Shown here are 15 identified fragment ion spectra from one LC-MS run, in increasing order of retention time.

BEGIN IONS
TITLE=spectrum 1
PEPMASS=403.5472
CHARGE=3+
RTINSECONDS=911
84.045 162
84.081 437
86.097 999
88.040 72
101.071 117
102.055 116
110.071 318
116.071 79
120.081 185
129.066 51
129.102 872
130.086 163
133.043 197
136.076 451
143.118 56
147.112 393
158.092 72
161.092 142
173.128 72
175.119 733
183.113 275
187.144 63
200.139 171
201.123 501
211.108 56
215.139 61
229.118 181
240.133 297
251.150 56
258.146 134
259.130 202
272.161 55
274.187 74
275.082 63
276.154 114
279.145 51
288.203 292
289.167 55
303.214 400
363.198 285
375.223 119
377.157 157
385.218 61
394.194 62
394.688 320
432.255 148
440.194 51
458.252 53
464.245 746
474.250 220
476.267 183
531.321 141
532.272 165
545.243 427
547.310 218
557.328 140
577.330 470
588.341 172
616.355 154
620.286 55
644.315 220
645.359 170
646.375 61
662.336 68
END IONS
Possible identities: {"EQHPAVATVEK": 0.99}
Bonds covered: 7 of 10 | Species: Nasonia vitripennis
Peak annotations: immonium E-H2O (84.045), immonium K-NH3 (84.081), immonium Q (101.071), a1 (102.055), immonium H (110.071), y1-H2O (129.102), y1-NH3 (130.086), y1 (147.112), y2-H2O (258.146), y2-NH3 (259.130), y8 3+ (272.161), y2 (276.154), y3 (375.223), b3-H2O (377.157), y4 (476.267), b5-H2O (545.243), y5 (547.310), b6-H2O (644.315), y6 (646.375)

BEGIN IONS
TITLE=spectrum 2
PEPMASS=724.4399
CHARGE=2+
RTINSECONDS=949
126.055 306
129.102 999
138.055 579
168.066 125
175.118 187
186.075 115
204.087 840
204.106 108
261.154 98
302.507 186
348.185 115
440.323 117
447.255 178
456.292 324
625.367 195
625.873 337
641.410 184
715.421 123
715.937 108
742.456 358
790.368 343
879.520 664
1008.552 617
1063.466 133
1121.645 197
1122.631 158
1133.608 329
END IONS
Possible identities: {"VVKIEHTGKPAIR": 0.99}
Bonds covered: 8 of 12 | Species: Nasonia vitripennis
Peak annotations: y1 (175.118), b4 (440.323), y4 (456.292), y11 2+ (625.367), y6 (641.410), precursor-NH3 2+ (715.937), y7 (742.456), y8 (879.520), y9 (1008.552), y10 (1121.645)

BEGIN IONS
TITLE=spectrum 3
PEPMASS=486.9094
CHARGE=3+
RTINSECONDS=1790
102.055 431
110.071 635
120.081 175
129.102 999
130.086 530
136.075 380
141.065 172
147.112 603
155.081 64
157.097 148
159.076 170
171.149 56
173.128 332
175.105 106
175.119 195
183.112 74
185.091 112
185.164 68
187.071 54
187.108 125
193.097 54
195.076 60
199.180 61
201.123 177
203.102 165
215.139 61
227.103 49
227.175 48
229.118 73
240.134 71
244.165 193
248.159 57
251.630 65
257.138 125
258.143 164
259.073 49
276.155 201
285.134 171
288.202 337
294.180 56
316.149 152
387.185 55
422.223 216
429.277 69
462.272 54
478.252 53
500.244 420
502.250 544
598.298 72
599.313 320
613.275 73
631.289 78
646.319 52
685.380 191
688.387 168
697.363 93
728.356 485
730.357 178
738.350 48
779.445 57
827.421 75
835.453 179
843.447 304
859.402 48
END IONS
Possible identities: {"DRVEVEVEPEEK as its M+1 isotope": 0.90, "LTGETEDLVC(cam)PPK": 0.05}
Another sequence also explains some of the peaks.
Bonds covered: 8 of 11
Peak annotations (best match): immonium E (102.055), y1-H2O (129.102), y1-NH3 (130.086), y1 (147.112), y3 2+ (203.102), y4 2+ (251.630), y2-H2O (258.143), y2 (276.155), y5 2+ (316.149), y3-H2O (387.185), b4 (500.244), y4 (502.250), b5 (599.313), y5-H2O (613.275), y5 (631.289), b6 (728.356), y6 (730.357), b7 (827.421), y7 (859.402)

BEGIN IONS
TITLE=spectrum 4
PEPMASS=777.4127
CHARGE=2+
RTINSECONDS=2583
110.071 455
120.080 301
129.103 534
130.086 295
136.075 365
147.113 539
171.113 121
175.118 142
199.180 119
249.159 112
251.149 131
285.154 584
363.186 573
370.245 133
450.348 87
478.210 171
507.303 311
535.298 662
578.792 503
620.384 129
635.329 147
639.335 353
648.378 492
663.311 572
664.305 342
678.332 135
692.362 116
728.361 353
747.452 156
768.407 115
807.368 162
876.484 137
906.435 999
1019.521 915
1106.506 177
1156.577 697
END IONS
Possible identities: {"VANLHIVETVDSEK": 0.99}
Bonds covered: 10 of 13 | Species: Nasonia vitripennis
Peak annotations: immonium H (110.071), y1-H2O (129.103), y1-NH3 (130.086), y1 (147.113), b2 (171.113), internal LH (251.149), b3 (285.154), y3 (363.186), y4 (478.210), a5 (507.303), b5 (535.298), y10 2+ (578.792), a6 (620.384), y11 2+ (635.329), b6 (648.378), y6 (678.332), y12 2+ (692.362), b7 (747.452), precursor-H2O 2+ (768.407), y7 (807.368), b8 (876.484), y8 (906.435), y9 (1019.521), y10 (1156.577)

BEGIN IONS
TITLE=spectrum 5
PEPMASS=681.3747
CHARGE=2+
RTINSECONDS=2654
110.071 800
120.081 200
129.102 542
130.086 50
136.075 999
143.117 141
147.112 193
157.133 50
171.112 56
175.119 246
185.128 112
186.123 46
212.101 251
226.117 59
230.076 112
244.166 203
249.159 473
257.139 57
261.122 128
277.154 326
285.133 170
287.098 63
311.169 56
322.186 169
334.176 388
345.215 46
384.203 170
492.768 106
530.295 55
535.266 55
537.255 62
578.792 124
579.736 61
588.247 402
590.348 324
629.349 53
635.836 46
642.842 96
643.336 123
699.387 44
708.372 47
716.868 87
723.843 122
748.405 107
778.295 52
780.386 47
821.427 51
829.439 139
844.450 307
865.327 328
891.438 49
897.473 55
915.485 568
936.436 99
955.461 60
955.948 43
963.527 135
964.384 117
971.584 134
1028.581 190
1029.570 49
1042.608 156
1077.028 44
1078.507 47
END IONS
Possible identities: {"GIYIASQVQGTPK": 0.99}
Bonds covered: 9 of 12
Peak annotations: y1-H2O (129.102), y1-NH3 (130.086), immonium Y (136.075), a2 (143.117), y1 (147.112), b2 (171.112), y2 (244.166), b3 (334.176), y3 (345.215), y5 (530.295), y6 (629.349), y8 (844.450), y9-H2O (897.473), y9 (915.485), y10 (1028.581)

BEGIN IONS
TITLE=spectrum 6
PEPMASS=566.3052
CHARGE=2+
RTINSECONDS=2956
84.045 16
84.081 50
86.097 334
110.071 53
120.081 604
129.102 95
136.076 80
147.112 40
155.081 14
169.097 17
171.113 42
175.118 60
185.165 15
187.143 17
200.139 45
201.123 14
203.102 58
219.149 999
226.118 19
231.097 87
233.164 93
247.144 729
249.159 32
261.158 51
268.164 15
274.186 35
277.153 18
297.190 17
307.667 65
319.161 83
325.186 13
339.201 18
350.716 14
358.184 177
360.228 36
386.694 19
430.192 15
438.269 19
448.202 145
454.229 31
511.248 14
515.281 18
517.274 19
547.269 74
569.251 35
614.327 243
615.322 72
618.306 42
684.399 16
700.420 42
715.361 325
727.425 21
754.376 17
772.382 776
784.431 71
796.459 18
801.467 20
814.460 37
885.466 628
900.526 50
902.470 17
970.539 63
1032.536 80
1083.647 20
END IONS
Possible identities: {"VFLGPAVEGDK": 0.99}
Bonds covered: 9 of 10
Peak annotations: immonium E-H2O (84.045), immonium K-NH3 (84.081), immonium L/I (86.097), immonium F (120.081), y1-H2O (129.102), y1 (147.112), internal GP (155.081), internal PA (169.097), internal LG (171.113), a2 (219.149), internal GPA (226.118), internal FL-CO (233.164), b2 (247.144), internal FL (261.158), internal LGP (268.164), y3 (319.161), internal GPAV (325.186), internal LGPA (339.201), y7 2+ (358.184), b3 (360.228), y8 2+ (386.694), y4-H2O (430.192), y4 (448.202), internal PAVEG (454.229), y5 (547.269), internal PAVEGD (569.251), y6 (618.306), b7 (684.399), y7 (715.361), y8-H2O (754.376), y8 (772.382), y9 (885.466), y10 (1032.536)

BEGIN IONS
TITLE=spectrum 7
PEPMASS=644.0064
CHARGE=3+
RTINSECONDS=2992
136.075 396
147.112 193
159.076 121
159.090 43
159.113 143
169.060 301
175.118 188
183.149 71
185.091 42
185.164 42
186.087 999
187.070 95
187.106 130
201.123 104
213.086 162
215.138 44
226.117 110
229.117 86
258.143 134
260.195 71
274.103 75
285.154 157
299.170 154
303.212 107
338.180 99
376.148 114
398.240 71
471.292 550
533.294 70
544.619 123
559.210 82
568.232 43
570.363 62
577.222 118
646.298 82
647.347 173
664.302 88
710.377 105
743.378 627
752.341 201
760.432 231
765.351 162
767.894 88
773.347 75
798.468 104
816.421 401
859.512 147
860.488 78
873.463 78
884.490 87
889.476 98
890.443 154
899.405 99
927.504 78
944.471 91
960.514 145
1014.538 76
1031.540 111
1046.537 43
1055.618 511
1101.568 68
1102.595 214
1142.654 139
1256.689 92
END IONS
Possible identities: {"GQLPDYNSPVVLNTEKR": 0.99}
Bonds covered: 12 of 16 | Species: Nasonia vitripennis
Peak annotations: immonium Y (136.075), b2-NH3 (169.060), y1 (175.118), internal SP (185.091), b2 (186.087), internal PD (213.086), b3 (299.170), y2 (303.212), internal PDY (376.148), y4 (533.294), y14 3+ (544.619), internal PDYNS (577.222), y5 (647.347), y12 2+ (710.377), y6 (760.432), y13 2+ (767.894), y14 2+ (816.421), y9 (1055.618), y10 (1142.654), y11 (1256.689)
Further peaks fit a co-eluting peptide: SVAAAQMELVAAK [z=2] - y1 (147.112), b2 (187.106), b3 (258.143), y8 (889.476), y9 (960.514), y11 (1102.595)

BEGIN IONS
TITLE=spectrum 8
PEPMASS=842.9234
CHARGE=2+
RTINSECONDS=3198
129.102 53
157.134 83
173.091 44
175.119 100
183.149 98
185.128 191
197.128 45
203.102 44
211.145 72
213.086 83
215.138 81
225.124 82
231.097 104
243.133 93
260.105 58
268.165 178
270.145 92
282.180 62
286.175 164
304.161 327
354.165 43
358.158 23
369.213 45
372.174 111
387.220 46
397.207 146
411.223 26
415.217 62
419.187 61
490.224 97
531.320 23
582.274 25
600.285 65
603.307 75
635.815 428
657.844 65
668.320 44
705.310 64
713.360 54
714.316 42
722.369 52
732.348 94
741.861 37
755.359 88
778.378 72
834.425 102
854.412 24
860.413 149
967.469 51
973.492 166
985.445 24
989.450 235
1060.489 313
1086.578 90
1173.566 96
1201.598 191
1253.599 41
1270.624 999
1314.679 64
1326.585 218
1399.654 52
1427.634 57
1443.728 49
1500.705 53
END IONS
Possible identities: {"LATEPLAEQEIADER": 0.99}
Bonds covered: 13 of 14 | Species: Nasonia vitripennis
Peak annotations: a2 (157.134), internal AT (173.091), y1 (175.119), internal PL-CO (183.149), b2 (185.128), internal TE-CO (203.102), internal PL (211.145), internal TE-H2O (213.086), internal EI-CO (215.138), internal EI-H2O (225.124), internal TE (231.097), internal EI (243.133), b3-H2O (268.165), internal PLA (282.180), b3 (286.175), y2 (304.161), a4 (387.220), b4-H2O (397.207), internal EPLA (411.223), b4 (415.217), y3 (419.187), y4 (490.224), y5 (603.307), y11 2+ (635.815), internal PLAEQE (668.320), y6 (732.348), y13-H2O 2+ (741.861), y7 (860.413), y8 (989.450), y9 (1060.489), y10 (1173.566), y11-NH3 (1253.599), y11 (1270.624), y12 (1399.654), y13 (1500.705)

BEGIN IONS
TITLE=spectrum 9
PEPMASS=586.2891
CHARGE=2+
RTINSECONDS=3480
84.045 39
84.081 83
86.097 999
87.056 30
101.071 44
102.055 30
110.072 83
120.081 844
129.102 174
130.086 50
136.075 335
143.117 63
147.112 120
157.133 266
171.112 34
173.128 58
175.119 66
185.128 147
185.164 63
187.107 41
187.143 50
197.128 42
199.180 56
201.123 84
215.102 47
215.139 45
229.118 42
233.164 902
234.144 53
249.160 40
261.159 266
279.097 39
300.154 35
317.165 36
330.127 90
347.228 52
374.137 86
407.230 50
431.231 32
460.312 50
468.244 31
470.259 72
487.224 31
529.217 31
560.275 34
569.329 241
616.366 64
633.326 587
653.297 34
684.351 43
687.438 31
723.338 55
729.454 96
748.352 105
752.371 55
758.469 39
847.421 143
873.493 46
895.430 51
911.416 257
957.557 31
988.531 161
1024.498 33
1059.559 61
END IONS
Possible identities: {"FLYDPEM(ox)IK": 0.99}
Bonds covered: 6 of 8 | Species: Nasonia vitripennis
Peak annotations: immonium E-H2O (84.045), immonium K-NH3 (84.081), immonium L/I (86.097), immonium E (102.055), immonium F (120.081), y1-H2O (129.102), y1-NH3 (130.086), immonium Y (136.075), y1 (147.112), a2 (233.164), b2 (261.159), internal YD (279.097), y5 2+ (317.165), internal PEM(ox) (374.137), y3 (407.230), internal PEM(ox)I (487.224), y5-CH4SO (569.329), y5 (633.326), y6-CH4SO (684.351), y6 (748.352), y7-CH4SO (847.421), y7 (911.416), y8 (1024.498)

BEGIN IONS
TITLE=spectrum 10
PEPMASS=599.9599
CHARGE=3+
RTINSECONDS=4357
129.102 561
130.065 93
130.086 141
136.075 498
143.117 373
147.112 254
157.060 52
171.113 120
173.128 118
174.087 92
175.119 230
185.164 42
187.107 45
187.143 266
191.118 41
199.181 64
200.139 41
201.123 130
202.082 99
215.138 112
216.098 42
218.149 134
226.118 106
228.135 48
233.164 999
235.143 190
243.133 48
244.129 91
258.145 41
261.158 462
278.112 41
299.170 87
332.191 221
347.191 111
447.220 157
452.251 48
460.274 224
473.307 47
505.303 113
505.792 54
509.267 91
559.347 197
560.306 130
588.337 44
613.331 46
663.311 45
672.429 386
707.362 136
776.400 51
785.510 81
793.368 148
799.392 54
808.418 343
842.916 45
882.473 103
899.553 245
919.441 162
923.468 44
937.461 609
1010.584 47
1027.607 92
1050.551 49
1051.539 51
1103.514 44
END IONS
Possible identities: {"NSDEQVDKFFDVLNK": 0.90}
Bonds covered: 7 of 14
Peak annotations: y1-H2O (129.102), y1-NH3 (130.086), y1 (147.112), a2 (174.087), b2 (202.082), y2-NH3 (244.129), y2 (261.158), y4 (473.307), y8 2+ (505.792), y5 (588.337), y7 (882.473), y8 (1010.584)

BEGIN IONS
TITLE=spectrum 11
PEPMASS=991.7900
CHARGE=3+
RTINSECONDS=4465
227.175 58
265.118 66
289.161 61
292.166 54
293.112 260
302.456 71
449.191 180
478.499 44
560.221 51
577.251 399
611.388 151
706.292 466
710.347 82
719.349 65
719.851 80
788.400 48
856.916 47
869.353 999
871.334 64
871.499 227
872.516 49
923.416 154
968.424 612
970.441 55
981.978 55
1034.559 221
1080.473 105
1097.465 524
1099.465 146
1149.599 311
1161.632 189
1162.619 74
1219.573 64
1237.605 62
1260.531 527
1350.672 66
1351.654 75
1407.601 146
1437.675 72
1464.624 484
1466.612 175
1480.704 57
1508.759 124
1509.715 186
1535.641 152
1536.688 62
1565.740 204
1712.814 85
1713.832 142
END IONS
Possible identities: {"LIIRDPYYDSNSAGFYEVYEQC(cam)DR": 0.90}
Bonds covered: 11 of 23 | Species: Nasonia vitripennis
Peak annotations: b2 (227.175), y4-H2O (560.221), b5 (611.388), b12-H2O 2+ (710.347), b12 2+ (719.349), b12 2+ isotope (719.851), b15 2+ (856.916), y14 2+ (869.353), b7 (871.499), b8 (1034.559), b9 (1149.599), b11 (1350.672), b12 (1437.675), b13 (1508.759), b14 (1565.740), b15 (1712.814), b15 isotope (1713.832)

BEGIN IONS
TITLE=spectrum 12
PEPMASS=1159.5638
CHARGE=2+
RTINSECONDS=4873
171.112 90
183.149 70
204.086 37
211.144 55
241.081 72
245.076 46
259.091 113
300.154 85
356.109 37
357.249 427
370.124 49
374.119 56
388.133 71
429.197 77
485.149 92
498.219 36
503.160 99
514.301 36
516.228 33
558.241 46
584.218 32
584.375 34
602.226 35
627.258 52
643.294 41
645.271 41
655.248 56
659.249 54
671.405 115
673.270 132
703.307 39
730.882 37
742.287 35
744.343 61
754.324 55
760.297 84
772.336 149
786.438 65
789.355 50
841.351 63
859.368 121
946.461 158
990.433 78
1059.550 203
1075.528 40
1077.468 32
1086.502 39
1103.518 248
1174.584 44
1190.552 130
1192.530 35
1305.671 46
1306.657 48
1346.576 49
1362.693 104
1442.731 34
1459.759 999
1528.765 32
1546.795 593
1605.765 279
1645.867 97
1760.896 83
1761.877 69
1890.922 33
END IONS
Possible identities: {"GIEEEDVSPGFVLC(cam)DSNIPIK": 0.99}
Bonds covered: 15 of 20
Peak annotations: b2 (171.112), internal IP-CO (183.149), internal IP (211.144), internal EE-H2O (241.081), internal ED (245.076), internal EE (259.091), b3 (300.154), internal EED-H2O (356.109), y3 (357.249), internal EEE-H2O (370.124), internal EED (374.119), internal EEE (388.133), b4 (429.197), internal EEED (503.160), internal PGFVL (514.301), b5 (558.241), y5 (584.375), a6 (645.271), b6-H2O (655.248), y6 (671.405), b6 (673.270), a7 (744.343), b7-H2O (754.324), b7 (772.336), y7 (786.438), b8-H2O (841.351), b8 (859.368), y8 (946.461), y9 (1059.550), y11 (1305.671), y12 (1362.693), y13-NH3 (1442.731), y13 (1459.759), y14-H2O (1528.765), y14 (1546.795), y15 (1645.867), y16 (1760.896)

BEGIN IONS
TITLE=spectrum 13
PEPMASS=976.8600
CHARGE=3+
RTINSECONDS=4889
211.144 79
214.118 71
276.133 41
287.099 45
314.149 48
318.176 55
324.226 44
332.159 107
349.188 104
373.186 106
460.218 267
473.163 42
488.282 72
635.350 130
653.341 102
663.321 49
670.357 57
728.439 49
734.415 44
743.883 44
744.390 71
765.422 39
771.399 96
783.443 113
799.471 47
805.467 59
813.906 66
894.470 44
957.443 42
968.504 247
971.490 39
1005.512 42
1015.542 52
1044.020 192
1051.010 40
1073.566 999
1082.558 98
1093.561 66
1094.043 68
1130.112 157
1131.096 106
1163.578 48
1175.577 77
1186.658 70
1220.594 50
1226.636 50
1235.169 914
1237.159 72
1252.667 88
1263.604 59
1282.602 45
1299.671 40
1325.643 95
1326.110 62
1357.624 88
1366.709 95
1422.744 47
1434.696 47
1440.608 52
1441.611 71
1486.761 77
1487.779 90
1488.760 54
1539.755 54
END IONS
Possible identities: {"SPFQPLLPIPSTYYSSQPRPLSPISR": 0.90}
Bonds covered: 7 of 25 | Species: Nasonia vitripennis
Peak annotations: internal PL (211.144), internal FQ (276.133), b3-H2O (314.149), internal PLL (324.226), b3 (332.159), internal PFQ (373.186), b4 (460.218), b6-NH3 (653.341), b6 (670.357), y13 2+ (744.390), b7-H2O (765.422), b7 (783.443), y17 2+ (968.504), y19 2+ (1073.566), y20 2+ (1130.112), y21 2+ (1186.658), y22 2+ (1235.169), y13 (1487.779)

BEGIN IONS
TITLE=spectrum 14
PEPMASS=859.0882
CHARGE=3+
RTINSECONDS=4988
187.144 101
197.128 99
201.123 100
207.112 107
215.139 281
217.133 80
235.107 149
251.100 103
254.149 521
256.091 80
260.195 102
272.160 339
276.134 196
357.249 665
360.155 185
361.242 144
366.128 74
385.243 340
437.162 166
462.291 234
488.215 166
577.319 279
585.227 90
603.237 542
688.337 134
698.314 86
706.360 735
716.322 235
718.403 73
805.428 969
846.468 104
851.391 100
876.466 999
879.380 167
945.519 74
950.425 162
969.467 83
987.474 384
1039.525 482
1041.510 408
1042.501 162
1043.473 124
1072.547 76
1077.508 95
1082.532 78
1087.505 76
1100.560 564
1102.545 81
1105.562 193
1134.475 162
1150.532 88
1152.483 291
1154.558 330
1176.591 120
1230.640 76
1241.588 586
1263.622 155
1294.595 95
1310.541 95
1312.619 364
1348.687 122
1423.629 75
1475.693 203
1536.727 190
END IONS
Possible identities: {"ITGIPFDQDLYASDYAVEDTTLK": 0.99}
Bonds covered: 16 of 22 | Species: Nasonia vitripennis
Peak annotations: a2 (187.144), b2-H2O (197.128), internal YA-CO (207.112), b2 (215.139), internal YA (235.107), b3-H2O (254.149), y2 (260.195), b3 (272.160), a4 (357.249), internal PFD (360.155), y3 (361.242), internal SDY (366.128), b4 (385.243), internal YASD (437.162), y4 (462.291), internal PFDQ (488.215), y5 (577.319), internal PFDQD (603.237), y6 (706.360), internal PFDQDL (716.322), y7 (805.428), y8 (876.466), b9-H2O (969.467), b9 (987.474), y9 (1039.525), b10 (1100.560), y10 (1154.558), y11 (1241.588), b11 (1263.622), y12 (1312.619), y13 (1475.693), b14 (1536.727)

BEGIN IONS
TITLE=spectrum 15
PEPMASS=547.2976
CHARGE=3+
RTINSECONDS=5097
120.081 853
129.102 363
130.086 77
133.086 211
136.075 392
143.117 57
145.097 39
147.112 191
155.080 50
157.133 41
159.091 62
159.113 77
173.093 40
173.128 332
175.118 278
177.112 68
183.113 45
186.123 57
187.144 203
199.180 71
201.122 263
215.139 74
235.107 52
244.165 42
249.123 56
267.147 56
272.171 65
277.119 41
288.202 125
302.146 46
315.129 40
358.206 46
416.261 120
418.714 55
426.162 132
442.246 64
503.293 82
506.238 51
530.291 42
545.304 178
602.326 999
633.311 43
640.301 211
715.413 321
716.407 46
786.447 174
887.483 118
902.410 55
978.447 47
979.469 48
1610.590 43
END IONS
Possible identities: {"LTYFDITALGEQLR": 0.90}
Bonds covered: 10 of 13 | Species: Nasonia vitripennis
Peak annotations: immonium F (120.081), immonium Y (136.075), internal TA-CO (145.097), internal TA-H2O (155.080), internal TA (173.093), y1 (175.118), a2 (187.144), b2 (215.139), y2 (288.202), internal GEQ (315.129), y6 2+ (358.206), y3 (416.261), y4 (545.304), y5 (602.326), b5 (640.301), y6 (715.413), y7 (786.447), y8 (887.483)

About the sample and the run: The sample under study is from Nasonia vitripennis. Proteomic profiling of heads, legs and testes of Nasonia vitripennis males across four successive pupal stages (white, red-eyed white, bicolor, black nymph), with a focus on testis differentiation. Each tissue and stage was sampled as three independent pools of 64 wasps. Proteins were digested with trypsin. Spectra were acquired on Q Exactive HF.